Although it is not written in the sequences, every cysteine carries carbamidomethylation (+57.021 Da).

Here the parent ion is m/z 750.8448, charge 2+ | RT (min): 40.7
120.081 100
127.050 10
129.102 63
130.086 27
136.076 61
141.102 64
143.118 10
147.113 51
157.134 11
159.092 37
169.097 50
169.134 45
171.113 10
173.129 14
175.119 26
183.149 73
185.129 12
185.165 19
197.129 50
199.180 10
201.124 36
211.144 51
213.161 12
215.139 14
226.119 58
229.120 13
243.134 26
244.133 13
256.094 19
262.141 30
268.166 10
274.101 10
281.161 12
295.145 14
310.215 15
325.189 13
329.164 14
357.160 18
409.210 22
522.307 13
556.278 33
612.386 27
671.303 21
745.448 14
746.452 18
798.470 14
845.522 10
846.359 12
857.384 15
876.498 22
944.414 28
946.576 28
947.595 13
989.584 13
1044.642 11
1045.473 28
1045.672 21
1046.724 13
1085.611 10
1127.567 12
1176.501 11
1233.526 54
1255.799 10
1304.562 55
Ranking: {"VPAGMTSWDFFDK": "99%"}
Molecular formula: C70H97N15O20S | Calculated monoisotopic mass: 1499.6755 Da | Mass error: -0.3 ppm | Intensity explained: 47% | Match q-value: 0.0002 | Neutral mass: 1499.675 Da | Stretches of unproven order: V1-P2
Peak assignments:
120.081 100 immonium F
127.050 10 unassigned
129.102 63 y1-H2O
130.086 27 y1-NH3
136.076 61 unassigned
141.102 64 unassigned
143.118 10 unassigned
147.113 51 y1
157.134 11 unassigned
159.092 37 immonium W
169.097 50 unassigned
169.134 45 a2
171.113 10 unassigned
173.129 14 unassigned
175.119 26 unassigned
183.149 73 unassigned
185.129 12 unassigned
185.165 19 unassigned
197.129 50 b2
199.180 10 unassigned
201.124 36 unassigned
211.144 51 unassigned
213.161 12 unassigned
215.139 14 unassigned
226.119 58 int. PAG
229.120 13 unassigned
243.134 26 unassigned
244.133 13 y2-H2O
256.094 19 unassigned
262.141 30 y2
268.166 10 b3
274.101 10 unassigned
281.161 12 unassigned
295.145 14 unassigned
310.215 15 unassigned
325.189 13 b4
329.164 14 unassigned
357.160 18 int. PAGM
409.210 22 y3
522.307 13 unassigned
556.278 33 y4
612.386 27 unassigned
671.303 21 y5
745.448 14 unassigned
746.452 18 unassigned
798.470 14 unassigned
845.522 10 unassigned
846.359 12 unassigned
857.384 15 y6
876.498 22 unassigned
944.414 28 y7
946.576 28 unassigned
947.595 13 unassigned
989.584 13 unassigned
1044.642 11 unassigned
1045.473 28 y8
1045.672 21 unassigned
1046.724 13 unassigned
1085.611 10 unassigned
1127.567 12 unassigned
1176.501 11 y9
1233.526 54 y10
1255.799 10 unassigned
1304.562 55 y11

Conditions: Protein digestion was performed with trypsin. MS2 spectra: HCD, acquired on Q Exactive HF.